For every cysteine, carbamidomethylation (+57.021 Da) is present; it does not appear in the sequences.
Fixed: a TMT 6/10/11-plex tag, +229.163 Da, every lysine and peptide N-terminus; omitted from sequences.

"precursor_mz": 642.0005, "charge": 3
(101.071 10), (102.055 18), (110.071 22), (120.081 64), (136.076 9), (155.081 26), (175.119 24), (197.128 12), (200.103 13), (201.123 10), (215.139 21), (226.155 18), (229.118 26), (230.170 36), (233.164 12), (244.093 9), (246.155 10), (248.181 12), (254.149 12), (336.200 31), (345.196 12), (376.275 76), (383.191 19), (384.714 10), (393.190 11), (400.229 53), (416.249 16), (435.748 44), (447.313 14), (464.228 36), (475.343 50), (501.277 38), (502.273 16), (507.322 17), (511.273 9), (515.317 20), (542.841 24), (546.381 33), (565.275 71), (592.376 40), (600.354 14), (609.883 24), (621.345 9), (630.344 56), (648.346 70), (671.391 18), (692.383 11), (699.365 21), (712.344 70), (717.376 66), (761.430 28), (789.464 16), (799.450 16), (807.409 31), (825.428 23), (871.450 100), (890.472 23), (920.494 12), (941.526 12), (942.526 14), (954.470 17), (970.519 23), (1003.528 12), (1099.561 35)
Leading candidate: WVDSPGVELFTAM[Oxidation]AR
Confidence: 99%
Mods: oxidation on M13
Elemental formula: C84[13C]4H135N20[15N]O25S
Calculated mass: 1922.9763 Da
Explained intensity: 62%
Bonds covered: 13 of 14
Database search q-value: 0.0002
Protein: 4-alpha-glucanotransferase (malQ, A0A6P1ZKN4)
Residues: 319-333
Peak annotations: 175.119 y1 | 246.155 y2 | 393.190 y3 | 464.228 y4 | 565.275 y5 | 712.344 y6 | 825.428 y7 | 954.470 y8 | 416.249 b1 | 515.317 b2 | 630.344 b3 | 717.376 b4 | 871.450 b6 | 970.519 b7 | 1099.561 b8 | 400.229 y4-CH4SO | 501.277 y5-CH4SO | 648.346 y6-CH4SO | 761.430 y7-CH4SO | 807.409 y7-H2O | 890.472 y8-CH4SO | 699.365 b4-H2O | 942.526 a7 | 155.081 int(PG) | 201.123 int(VE-CO) | 229.118 int(VE) | 254.149 int(PGV) | 383.191 int(PGVE) | 102.055 immonium E | 120.081 immonium F | 230.170 tag ion

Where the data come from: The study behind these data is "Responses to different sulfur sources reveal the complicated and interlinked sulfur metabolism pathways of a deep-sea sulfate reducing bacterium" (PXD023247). The sample was obtained from Oceanidesulfovibrio marinus. The digest was prepared with trypsin. Instrument: Q Exactive Plus, HCD.